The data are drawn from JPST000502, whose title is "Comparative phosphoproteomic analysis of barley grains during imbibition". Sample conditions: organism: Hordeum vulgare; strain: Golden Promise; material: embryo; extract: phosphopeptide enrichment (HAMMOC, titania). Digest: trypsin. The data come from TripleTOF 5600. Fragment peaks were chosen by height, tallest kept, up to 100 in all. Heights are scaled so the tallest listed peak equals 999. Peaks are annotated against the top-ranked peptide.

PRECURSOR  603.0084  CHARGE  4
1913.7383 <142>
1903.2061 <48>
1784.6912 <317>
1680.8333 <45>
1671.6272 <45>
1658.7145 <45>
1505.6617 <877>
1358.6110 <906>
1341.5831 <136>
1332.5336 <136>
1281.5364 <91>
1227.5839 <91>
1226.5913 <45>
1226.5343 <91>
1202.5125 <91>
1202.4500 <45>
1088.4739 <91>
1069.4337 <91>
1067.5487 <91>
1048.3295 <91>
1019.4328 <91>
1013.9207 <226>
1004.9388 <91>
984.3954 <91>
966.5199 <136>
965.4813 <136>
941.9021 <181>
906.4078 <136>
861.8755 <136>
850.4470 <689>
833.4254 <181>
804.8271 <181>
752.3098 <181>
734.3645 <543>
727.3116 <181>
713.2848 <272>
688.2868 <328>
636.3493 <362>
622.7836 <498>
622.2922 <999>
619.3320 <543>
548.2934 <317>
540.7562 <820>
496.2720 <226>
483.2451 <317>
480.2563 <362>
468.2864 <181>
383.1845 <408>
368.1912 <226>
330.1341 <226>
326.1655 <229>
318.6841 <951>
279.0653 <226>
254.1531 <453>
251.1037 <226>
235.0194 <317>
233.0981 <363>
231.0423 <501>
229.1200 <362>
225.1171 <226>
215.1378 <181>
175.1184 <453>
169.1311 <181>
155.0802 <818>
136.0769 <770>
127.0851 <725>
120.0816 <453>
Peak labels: 622.2922 is y10++; 318.6841 is y5++; 1358.6110 is y11; 1505.6617 is y12; 540.7562 is y9++; 155.0802 is b2; 136.0769 is immonium Y; 127.0851 is a2; 850.4470 is y7; 619.3320 is y5-NH3; 734.3645 is y6-NH3; 254.1531 is b3; 120.0816 is immonium F; 175.1184 is y1; 229.1200 is int VE; 636.3493 is y5; 483.2451 is y8++; 548.2934 is y4-NH3; 496.2720 is b5; 1013.9207 is y14++; 752.3098 is y16+++; 833.4254 is y7-NH3; 1913.7383 is y13; 965.4813 is y8; 1341.5831 is y11-NH3; 1069.4337 is y15-H2O++; 1226.5343 is y10-NH3
Proposed peptide: GPVEIC[Glutathione]FDYDDVDAAYRR (85%); anything else (15%)
Mods: glutathionylation on C6
Elemental formula: C102H149N27O37S2
Calculated mass: 2408.0049 Da
Precursor mass error: -0.2 ppm
Neutral mass: 2408.004 Da
Order not fixed by the main ion series: G1-P2, V12-D13, A14-R17